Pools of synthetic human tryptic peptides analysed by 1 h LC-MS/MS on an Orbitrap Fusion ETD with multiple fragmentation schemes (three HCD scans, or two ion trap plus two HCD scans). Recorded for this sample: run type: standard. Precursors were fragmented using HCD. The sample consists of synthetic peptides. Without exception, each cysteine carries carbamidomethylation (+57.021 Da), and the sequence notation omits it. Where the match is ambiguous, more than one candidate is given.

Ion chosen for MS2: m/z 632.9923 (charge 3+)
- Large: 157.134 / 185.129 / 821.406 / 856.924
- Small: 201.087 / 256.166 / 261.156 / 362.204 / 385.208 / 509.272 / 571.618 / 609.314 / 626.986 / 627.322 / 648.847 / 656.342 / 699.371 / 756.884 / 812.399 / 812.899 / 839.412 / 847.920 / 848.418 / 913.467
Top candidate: ALAEDTGWRQLFFTNK (almost certain)
Modified residues: none
Monoisotopic mass: 1895.9530 Da
Intensity explained: 99%
Bonds covered: 10 of 15
Order taken from the database: G7-L11, N15-K16
Assigned peaks:
a2	157.13
b2	185.13
internal-AE	201.09
b3	256.17
y2	261.16
y3	362.20
b4	385.21
y4	509.27
y14 3+	571.62
y15 3+	609.31
precursor-H2O 3+	626.99
precursor-NH3 3+	627.32
y10 2+	648.85
y5	656.34
y11 2+	699.37
y12 2+	756.88
y13-H2O 2+	812.40
y13-NH3 2+	812.90
y13 2+	821.41
y14-H2O 2+	847.92
y14-NH3 2+	848.42
y14 2+	856.92
y15 2+	913.47